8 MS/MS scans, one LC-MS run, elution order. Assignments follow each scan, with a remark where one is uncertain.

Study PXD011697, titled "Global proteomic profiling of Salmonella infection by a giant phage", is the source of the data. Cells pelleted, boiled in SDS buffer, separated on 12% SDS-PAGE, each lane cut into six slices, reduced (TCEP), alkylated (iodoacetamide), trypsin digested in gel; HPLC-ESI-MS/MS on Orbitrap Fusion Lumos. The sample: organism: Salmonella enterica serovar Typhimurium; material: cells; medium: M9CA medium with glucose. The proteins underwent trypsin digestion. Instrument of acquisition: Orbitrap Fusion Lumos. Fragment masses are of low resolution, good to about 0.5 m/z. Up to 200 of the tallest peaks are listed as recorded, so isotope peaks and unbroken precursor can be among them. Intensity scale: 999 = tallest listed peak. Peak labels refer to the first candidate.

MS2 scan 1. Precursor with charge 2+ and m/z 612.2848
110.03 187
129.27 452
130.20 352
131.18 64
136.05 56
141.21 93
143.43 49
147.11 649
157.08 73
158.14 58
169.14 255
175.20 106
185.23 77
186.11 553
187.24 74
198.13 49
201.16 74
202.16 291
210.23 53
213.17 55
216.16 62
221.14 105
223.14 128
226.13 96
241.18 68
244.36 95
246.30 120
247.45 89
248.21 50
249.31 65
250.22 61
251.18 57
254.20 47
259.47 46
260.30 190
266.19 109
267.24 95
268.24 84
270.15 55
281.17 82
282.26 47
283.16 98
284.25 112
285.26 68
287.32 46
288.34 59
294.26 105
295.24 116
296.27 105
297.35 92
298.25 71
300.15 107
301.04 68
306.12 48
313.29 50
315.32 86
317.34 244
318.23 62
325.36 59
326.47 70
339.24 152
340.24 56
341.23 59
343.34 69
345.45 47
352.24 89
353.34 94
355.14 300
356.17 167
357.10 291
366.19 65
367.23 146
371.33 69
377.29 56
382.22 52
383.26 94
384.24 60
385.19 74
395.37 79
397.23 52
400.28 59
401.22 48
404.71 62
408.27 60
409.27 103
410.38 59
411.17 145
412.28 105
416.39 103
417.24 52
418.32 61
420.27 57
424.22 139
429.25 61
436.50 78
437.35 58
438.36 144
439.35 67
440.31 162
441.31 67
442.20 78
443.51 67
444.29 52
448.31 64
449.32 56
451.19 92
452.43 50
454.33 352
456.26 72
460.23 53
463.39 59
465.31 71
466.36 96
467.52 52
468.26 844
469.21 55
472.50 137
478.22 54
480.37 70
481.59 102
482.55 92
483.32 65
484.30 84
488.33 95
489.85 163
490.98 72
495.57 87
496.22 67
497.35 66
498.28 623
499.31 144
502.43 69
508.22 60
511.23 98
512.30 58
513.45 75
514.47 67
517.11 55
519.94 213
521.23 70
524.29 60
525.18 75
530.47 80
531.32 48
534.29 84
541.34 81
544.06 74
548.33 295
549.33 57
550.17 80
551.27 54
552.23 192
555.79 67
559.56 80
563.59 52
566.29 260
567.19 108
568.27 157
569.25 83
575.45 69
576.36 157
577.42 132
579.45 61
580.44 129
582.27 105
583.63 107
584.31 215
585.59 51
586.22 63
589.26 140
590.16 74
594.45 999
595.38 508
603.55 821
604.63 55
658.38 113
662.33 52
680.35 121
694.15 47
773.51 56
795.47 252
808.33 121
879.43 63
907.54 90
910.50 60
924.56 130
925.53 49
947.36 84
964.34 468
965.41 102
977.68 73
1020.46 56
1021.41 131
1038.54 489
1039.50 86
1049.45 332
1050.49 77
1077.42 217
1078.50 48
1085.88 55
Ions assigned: y(1)-H2O at 129.27; y(1) at 147.11; b(2)-NH3 at 169.14; b(2) at 186.11; y(2) at 260.30; b(3)-NH3 at 283.16; b(3) at 300.15; y(3) at 317.34; b(4)-H2O at 411.17; y(4) at 416.39; b(4) at 429.25; y(9)++ at 519.94; y(5) at 530.47; b(5) at 566.29; b(5) iso1 at 567.19; parent-H2O++ at 603.55; y(6) at 658.38; y(7) at 795.47; b(7) at 808.33; b(8) or y(8)-NH3 at 907.54; y(8) at 924.56; y(8) iso1 at 925.53; b(9)-NH3 at 947.36; b(9) at 964.34; b(9) iso1 at 965.41; y(9)-H2O at 1020.46; y(9) at 1038.54; y(9) iso1 at 1039.50; b(10) at 1077.42; b(10) iso1 at 1078.50
Best match: GQNEDQNVGIK plus a sodium ion in place of a proton (+21.982 Da), site not determined
Confidence: 90%

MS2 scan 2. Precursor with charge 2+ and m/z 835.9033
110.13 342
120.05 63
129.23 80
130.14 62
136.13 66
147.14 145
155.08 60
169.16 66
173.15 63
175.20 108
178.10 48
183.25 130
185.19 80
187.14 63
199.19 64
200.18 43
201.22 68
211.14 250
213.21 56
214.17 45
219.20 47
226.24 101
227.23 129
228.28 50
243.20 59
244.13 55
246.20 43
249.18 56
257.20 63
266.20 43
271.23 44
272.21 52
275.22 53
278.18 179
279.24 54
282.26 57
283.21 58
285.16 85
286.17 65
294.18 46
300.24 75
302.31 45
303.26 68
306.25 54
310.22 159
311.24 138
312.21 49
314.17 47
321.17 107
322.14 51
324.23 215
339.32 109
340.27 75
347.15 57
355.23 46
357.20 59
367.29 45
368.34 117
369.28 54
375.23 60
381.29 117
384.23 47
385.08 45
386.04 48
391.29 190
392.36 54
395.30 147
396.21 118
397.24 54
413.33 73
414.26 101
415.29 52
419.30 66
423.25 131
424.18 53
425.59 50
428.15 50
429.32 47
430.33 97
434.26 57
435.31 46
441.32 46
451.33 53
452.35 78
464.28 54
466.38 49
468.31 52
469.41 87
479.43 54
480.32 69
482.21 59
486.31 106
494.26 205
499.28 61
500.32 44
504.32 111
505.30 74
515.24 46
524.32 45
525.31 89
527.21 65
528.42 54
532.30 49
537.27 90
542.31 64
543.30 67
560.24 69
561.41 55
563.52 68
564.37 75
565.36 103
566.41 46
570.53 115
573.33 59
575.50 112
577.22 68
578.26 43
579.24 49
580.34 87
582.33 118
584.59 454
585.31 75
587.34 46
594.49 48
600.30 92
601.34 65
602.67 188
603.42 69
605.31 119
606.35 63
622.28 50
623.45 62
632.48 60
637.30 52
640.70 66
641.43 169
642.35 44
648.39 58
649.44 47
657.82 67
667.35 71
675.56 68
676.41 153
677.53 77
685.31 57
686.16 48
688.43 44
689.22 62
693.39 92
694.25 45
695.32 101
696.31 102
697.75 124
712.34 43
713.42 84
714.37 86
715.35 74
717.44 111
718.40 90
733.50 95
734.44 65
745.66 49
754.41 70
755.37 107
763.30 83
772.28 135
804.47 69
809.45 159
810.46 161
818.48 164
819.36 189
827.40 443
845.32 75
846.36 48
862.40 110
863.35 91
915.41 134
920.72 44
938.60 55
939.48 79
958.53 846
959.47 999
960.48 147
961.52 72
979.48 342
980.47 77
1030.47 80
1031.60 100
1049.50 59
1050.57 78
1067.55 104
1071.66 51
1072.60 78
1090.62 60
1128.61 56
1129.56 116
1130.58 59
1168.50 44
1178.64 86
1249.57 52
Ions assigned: Imm-H at 110.13; Imm-F at 120.05; y(1)-H2O at 129.23; Imm-Y at 136.13; y(1) at 147.14; a(1) at 178.10; y(2) at 278.18; b(2) at 321.17; y(3) at 391.29; y(3) iso1 at 392.36; y(4)-H2O at 486.31; y(4) at 504.32; b(9)++ at 584.59; b(4)-H2O at 587.34; b(4) at 605.31; y(5)-H2O at 623.45; y(5) at 641.43; y(5) iso1 at 642.35; y(12)++ or b(5) at 733.50; y(7) at 809.45; b(6)-NH3 at 845.32; b(6)-NH3 iso1 at 846.36; b(6) at 862.40; y(8) at 938.60; b(7) at 959.47; b(7) iso1 at 960.48; b(8) at 1030.47
Best match: (ac)-YDFHQEPAHILMK
Confidence: 55%

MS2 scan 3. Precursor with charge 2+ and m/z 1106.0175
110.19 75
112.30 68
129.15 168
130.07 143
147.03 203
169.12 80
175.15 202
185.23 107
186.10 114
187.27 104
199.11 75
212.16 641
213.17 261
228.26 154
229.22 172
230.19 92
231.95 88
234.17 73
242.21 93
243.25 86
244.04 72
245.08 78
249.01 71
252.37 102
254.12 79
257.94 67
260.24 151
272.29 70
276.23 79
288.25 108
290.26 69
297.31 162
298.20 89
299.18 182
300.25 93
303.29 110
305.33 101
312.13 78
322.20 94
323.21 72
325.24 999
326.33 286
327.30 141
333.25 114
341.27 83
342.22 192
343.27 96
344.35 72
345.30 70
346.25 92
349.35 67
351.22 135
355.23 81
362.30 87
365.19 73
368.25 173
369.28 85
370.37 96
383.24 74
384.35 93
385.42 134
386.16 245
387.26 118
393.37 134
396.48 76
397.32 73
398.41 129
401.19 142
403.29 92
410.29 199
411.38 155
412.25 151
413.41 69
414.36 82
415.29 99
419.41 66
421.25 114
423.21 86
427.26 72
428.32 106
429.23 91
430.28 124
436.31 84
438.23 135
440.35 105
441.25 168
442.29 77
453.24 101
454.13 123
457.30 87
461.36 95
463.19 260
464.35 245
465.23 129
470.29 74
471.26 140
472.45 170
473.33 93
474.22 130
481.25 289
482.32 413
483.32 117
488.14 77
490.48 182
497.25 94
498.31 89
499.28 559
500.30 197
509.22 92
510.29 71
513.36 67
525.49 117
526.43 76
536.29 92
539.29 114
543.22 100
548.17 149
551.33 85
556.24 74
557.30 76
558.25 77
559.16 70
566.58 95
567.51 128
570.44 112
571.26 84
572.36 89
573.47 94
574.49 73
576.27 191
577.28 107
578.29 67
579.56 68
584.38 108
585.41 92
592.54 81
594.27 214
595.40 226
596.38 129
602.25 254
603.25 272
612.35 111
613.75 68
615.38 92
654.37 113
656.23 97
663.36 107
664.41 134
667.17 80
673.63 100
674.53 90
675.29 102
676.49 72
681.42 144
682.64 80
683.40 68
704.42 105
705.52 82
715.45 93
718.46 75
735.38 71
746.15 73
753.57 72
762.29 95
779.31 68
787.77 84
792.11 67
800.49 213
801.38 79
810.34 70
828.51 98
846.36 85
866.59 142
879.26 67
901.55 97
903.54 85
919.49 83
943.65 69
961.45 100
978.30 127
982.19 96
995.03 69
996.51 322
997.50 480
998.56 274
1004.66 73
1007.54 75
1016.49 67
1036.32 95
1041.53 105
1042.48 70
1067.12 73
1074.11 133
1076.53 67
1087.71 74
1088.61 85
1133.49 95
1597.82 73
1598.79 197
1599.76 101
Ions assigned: a(2) or y(1) at 147.03; b(2) at 175.15; b(3)-H2O at 254.12; y(4) at 362.30; b(4) at 386.16; y(5) at 463.19; a(5) at 471.26; b(5)-H2O at 481.25; b(5)-NH3 at 482.32; b(5)-NH3 iso1 at 483.32; b(5) at 499.28; b(5) iso1 at 500.30; y(6)-H2O at 576.27; y(6) or b(6)-H2O at 594.27; b(6) at 612.35; a(7) or y(7) at 681.42; b(8)-NH3 at 779.31; y(8)-H2O at 810.34; y(8) at 828.51; y(10) at 996.51
Best match: SSPNLLPSC(cam)EQPAFSMTGSAK via the M+2 peak
Confidence: 95%
Chemical formula: C93H149N25O33S2
Intensity explained: 16%

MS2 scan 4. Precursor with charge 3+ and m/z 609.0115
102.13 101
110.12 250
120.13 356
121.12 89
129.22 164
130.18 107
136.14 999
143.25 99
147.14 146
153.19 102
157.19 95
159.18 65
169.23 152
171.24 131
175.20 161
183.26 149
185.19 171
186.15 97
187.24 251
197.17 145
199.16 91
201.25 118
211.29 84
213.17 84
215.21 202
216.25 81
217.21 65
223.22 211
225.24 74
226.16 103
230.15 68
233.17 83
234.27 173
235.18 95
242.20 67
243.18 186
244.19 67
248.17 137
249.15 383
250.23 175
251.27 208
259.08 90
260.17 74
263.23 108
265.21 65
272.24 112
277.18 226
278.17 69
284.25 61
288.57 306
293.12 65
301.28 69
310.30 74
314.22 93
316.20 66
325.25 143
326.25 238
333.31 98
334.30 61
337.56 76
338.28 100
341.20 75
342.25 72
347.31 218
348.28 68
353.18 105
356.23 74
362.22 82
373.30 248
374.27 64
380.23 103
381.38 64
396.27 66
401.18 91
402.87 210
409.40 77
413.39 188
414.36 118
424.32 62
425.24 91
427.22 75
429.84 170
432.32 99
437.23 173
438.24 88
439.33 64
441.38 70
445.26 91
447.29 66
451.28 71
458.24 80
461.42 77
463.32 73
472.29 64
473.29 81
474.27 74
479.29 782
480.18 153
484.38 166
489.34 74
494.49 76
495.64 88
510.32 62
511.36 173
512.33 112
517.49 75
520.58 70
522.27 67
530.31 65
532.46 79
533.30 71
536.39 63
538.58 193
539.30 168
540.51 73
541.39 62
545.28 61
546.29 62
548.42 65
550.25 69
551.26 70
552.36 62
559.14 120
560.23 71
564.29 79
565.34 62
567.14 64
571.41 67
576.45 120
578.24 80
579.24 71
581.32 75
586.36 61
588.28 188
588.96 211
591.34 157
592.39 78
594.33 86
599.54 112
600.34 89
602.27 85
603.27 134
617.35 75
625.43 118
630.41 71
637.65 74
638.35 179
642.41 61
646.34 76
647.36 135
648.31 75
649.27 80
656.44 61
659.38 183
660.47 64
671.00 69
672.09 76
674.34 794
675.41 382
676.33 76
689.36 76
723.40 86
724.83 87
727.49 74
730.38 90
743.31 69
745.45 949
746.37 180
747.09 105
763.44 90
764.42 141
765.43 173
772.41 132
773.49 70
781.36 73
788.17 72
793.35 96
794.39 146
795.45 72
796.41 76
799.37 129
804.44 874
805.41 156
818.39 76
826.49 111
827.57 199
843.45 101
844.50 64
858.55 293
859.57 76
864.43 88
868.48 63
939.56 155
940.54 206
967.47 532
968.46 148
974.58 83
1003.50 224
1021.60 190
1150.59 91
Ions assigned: Imm-H at 110.12; Imm-Y at 136.14; y(1) at 147.14; a(2) at 223.22; b(2)-H2O at 233.17; b(5)++ at 288.57; y(3) at 333.31; b(3)-H2O at 362.22; b(3) at 380.23; b(7)++ at 402.87; y(8)++ at 429.84; y(4) at 432.32; b(4) at 479.29; b(4) iso1 at 480.18; b(8)++ at 484.38; y(9)++ at 511.36; y(5) at 617.35; y(11)++ at 625.43; y(6)-H2O at 656.44; y(6) at 674.34; y(13)++ at 723.40; y(7)-H2O at 727.49; y(7) at 745.45; y(7) iso1 at 746.37; b(13)++ at 747.09; b(7) at 804.44; b(7) iso1 at 805.41; y(8) at 858.55; y(8) iso1 at 859.57; b(8) at 967.47; b(8) iso1 at 968.46; y(9) at 1021.60; y(10) at 1150.59
Best match: HIEVPVEYIAGK(cam)VVSK
Confidence: 75%

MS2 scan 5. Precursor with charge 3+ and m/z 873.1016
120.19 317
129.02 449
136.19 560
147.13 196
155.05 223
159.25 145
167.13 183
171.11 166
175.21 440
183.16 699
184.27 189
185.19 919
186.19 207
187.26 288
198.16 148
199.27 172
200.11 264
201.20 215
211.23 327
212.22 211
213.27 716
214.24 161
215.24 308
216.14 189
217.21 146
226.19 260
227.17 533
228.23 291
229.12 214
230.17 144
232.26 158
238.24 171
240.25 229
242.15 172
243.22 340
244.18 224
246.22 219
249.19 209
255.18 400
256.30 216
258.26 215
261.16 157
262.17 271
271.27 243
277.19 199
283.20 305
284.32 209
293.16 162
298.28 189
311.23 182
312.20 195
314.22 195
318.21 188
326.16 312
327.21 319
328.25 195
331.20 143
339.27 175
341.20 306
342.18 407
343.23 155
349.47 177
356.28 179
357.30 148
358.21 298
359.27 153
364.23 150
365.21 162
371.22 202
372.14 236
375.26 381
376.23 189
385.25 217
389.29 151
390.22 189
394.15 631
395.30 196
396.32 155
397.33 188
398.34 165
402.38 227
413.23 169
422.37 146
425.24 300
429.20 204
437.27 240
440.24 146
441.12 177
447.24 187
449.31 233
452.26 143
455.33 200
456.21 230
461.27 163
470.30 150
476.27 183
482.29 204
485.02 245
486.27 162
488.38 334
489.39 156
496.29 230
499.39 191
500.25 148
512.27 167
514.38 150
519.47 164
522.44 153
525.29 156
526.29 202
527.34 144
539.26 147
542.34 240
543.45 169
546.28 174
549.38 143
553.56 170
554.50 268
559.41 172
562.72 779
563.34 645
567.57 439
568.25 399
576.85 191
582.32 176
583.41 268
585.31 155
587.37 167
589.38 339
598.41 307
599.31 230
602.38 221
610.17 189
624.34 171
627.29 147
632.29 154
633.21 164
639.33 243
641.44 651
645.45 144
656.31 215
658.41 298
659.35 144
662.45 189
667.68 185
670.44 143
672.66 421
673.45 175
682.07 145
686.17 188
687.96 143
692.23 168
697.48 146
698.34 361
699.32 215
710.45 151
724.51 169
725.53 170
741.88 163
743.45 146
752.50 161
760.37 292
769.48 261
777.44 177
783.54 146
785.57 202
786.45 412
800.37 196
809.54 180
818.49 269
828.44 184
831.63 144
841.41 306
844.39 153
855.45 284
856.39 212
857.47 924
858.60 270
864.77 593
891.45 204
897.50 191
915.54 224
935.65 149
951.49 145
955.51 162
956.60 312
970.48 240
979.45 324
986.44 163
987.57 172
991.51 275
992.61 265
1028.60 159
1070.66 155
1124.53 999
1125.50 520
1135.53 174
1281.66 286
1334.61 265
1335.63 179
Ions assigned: Imm-F at 120.19; y(1) at 147.13; y(2)++ at 183.16; a(2) at 215.24; b(2) at 243.22; y(2) at 365.21; b(3) at 371.22; y(4) at 583.41; b(6) at 698.34; b(6) iso1 at 699.32; y(13)++ at 724.51; b(7) or y(6) at 769.48; b(8) at 897.50; y(8) at 970.48; y(10) at 1124.53; y(10) iso1 at 1125.50; y(12) at 1334.61; y(12) iso1 at 1335.63
Best match: IEQNNVAQATTIPIPGSNGEFAW(diox)K
Confidence: 85%
Chemical formula: C115H177N31O39
Intensity explained: 12%

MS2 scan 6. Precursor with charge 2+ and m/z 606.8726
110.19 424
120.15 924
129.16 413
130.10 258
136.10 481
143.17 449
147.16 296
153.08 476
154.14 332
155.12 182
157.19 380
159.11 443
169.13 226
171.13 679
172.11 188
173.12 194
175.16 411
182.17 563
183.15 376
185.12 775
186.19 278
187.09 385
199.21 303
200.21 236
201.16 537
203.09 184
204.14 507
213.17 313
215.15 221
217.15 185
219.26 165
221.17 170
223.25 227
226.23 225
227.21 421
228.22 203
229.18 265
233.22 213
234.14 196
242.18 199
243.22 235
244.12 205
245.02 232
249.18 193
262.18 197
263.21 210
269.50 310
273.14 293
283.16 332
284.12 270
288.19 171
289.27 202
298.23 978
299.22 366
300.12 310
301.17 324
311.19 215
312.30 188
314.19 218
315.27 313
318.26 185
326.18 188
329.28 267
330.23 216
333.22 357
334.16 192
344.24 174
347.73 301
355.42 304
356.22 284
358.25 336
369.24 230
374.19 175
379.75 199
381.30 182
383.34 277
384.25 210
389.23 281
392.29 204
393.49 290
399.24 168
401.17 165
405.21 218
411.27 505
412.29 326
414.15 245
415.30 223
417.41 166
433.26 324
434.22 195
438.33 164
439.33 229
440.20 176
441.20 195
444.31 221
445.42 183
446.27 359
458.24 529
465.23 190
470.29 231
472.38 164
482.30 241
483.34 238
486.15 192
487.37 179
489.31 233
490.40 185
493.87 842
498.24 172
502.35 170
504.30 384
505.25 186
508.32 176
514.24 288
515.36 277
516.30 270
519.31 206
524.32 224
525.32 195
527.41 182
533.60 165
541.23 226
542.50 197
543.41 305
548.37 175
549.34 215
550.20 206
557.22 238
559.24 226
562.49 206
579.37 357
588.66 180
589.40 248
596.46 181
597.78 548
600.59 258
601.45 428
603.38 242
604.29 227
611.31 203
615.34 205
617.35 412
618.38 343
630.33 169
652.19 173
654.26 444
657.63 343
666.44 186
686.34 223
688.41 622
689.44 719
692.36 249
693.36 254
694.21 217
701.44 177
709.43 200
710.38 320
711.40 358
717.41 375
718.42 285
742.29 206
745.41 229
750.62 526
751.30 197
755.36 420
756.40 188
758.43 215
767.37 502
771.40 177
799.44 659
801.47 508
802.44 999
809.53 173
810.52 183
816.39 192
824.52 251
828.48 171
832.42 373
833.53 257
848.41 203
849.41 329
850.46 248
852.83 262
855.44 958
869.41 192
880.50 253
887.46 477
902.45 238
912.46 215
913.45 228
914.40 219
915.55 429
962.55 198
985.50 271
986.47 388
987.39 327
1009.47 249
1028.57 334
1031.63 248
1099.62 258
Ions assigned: a(2) at 157.19; y(1) at 175.16; b(2) at 185.12; b(3) at 298.23; a(4) at 383.34; b(4) at 411.27; y(3) at 433.26; y(4) at 504.30; b(5) at 524.32; y(5) at 617.35; y(6) at 688.41; y(7) at 801.47
Best match: IALLLALAEER via the M+1 peak
Confidence: 90%
Chemical formula: C55H98N14O16
Intensity explained: 10%

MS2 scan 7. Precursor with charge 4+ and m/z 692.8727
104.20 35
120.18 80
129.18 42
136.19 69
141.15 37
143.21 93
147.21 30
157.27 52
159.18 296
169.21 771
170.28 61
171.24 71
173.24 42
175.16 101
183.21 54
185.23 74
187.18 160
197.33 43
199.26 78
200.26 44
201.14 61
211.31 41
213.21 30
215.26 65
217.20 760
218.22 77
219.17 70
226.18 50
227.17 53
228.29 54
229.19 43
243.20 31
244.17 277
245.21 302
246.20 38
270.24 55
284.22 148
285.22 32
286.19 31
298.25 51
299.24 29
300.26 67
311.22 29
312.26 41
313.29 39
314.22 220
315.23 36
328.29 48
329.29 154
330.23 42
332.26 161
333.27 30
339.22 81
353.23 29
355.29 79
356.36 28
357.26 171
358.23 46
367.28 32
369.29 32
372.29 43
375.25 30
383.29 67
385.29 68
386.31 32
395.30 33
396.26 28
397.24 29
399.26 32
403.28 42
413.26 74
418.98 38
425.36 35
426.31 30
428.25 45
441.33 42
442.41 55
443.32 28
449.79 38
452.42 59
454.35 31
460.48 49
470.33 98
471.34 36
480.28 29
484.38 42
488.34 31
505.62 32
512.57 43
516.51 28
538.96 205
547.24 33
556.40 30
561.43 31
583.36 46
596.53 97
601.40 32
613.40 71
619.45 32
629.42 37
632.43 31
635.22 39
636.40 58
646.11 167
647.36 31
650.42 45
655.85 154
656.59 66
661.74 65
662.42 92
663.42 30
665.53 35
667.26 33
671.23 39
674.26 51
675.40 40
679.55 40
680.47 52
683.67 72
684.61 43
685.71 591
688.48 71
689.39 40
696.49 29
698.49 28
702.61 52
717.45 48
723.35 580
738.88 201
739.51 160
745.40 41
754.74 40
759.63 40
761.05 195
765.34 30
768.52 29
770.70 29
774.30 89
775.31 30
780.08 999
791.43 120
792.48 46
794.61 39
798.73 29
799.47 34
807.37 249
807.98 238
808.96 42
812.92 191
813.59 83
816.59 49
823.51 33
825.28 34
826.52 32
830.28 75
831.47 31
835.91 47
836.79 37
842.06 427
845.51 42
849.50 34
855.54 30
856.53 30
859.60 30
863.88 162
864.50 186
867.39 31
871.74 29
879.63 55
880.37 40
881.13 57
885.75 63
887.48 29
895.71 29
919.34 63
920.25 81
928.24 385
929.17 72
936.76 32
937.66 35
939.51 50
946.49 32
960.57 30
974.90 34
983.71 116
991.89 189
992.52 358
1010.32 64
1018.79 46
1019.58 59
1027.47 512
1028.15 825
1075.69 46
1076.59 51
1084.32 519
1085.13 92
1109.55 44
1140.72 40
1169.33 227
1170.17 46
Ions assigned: Imm-F at 120.18; Imm-W at 159.18; y(1) at 175.16; a(2) at 217.20; b(2) at 245.21; b(3)-H2O at 314.22; b(3) at 332.26; b(5)-H2O at 470.33; b(5)-H2O iso1 at 471.34; b(5) at 488.34; y(9)++ or y(13)+++ at 538.96; y(10)++ at 596.53; b(6) at 601.40; y(11)++ or b(12)++ at 646.11; y(17)+++ at 685.71; y(18)+++ at 723.35; y(12)++ at 738.88; y(19)+++ at 761.05; y(20)+++ or b(14)-H2O++ at 780.08; y(7) at 791.43; y(7) iso1 at 792.48; y(13)++ at 807.37; y(21)+++ at 812.92; y(22)+++ at 842.06; y(14)++ at 863.88; y(8) at 920.25; y(15)++ at 928.24; y(16)++ at 991.89; y(17)++ at 1027.47; y(9) at 1076.59; y(18)++ at 1084.32; y(20)++ at 1169.33
Best match: LMSVGLIAQQLHWVDREPFTGTLR via the M+1 peak
Confidence: 99%
Chemical formula: C125H199N35O34S
Intensity explained: 44%

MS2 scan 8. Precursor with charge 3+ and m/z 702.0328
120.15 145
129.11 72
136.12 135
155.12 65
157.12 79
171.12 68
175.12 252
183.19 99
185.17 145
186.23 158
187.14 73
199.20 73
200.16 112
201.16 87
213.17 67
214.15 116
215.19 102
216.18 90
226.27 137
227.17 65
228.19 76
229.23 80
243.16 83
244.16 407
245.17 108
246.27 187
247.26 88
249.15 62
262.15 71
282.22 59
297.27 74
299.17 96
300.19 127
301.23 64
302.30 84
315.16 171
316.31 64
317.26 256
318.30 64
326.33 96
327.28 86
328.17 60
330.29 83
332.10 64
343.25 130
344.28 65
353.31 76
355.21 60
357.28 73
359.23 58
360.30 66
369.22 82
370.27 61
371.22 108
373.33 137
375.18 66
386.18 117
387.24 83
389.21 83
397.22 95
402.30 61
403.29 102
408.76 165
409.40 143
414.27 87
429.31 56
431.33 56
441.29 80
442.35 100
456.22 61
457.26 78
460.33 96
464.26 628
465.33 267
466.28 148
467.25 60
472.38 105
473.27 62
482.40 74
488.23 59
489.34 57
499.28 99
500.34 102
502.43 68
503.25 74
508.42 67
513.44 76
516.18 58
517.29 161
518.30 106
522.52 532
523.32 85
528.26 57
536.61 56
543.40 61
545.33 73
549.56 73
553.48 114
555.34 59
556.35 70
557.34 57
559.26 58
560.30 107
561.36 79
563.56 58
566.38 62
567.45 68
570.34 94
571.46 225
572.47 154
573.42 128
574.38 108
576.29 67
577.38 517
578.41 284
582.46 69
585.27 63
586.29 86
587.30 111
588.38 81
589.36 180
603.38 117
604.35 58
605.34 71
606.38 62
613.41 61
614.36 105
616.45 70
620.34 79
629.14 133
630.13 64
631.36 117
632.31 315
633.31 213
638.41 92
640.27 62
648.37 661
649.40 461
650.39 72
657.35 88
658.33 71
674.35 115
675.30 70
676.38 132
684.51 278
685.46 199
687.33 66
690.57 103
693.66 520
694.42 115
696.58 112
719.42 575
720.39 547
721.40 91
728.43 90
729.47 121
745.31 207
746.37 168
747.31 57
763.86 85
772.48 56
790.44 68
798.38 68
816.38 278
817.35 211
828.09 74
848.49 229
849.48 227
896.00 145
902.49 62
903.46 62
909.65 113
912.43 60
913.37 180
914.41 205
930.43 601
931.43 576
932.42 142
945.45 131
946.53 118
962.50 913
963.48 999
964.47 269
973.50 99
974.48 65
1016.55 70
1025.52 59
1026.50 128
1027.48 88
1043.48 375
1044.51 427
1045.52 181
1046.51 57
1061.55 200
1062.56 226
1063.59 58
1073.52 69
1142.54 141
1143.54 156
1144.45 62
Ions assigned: Imm-F at 120.15; b(2) at 155.12; y(1)-H2O at 157.12; y(1) at 175.12; y(2)-H2O at 228.19; y(2) at 246.27; y(3)-H2O at 299.17; y(3)-NH3 at 300.19; y(3) at 317.26; b(4) at 389.21; y(4) at 464.26; y(4) iso1 at 465.33; b(6)-H2O at 499.28; b(6) at 517.29; b(11)++ at 522.52; y(5)-NH3 at 560.30; y(5) at 577.38; y(6)-NH3 at 631.36; b(7) at 632.31; y(6) at 648.37; b(14)++ at 693.66; y(7) at 719.42; b(8) at 745.31; b(9)-H2O at 798.38; b(9) at 816.38; y(8) at 848.49; b(10) at 930.43; y(9)-NH3 at 945.45; y(9) at 962.50; b(11) at 1043.48; y(10) at 1061.55; b(12) at 1142.54
Best match: PGFSGADLANLVNEAALFAAR
Confidence: 99%
Chemical formula: C94H146N26O29
Intensity explained: 32%
Cleavage: one end was not made by the enzyme